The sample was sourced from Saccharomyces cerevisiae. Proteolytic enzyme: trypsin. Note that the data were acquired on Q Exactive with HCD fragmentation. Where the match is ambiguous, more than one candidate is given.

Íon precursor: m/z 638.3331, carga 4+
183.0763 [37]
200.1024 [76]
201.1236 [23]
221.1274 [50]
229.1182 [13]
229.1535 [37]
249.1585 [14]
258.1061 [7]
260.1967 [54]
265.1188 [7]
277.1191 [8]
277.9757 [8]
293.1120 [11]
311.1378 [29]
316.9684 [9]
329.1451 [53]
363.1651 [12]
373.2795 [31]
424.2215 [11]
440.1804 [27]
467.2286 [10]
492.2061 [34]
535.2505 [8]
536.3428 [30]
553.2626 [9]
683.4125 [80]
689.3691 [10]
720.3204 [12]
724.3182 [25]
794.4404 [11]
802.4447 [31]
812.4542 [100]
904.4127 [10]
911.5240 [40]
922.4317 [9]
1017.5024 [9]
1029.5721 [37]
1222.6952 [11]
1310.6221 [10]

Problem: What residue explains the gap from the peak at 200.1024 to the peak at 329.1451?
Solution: The gap is 129.0427, which matches glutamate (E), residue mass 129.0426.

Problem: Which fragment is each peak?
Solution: [(260.1967, "y2 +LK"), (373.2795, "y3 +I"), (536.3428, "y4 +Y"), (683.4125, "y5 +F"), (812.4542, "y6 +E"), (911.5240, "y7 +V"), (1222.6952, "y10 +PTL"), (200.1024, "b2 +AQ"), (329.1451, "b3 +E"), (492.2061, "b4 +Y"), (720.3204, "b6 +ID"), (794.4404, "y6-H2O"), (183.0763, "b2-NH3"), (311.1378, "b3-H2O"), (201.1236, "internal ID-CO"), (229.1182, "internal ID"), (258.1061, "internal QE"), (265.1188, "internal EY-CO"), (277.1191, "internal EF"), (293.1120, "internal EY"), (424.2215, "internal FYI"), (440.1804, "internal EFY"), (553.2626, "internal EFYI")]

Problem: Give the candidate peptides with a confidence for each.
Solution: AQEYIDAALDHTPTLVEFYILK (confidence 99%)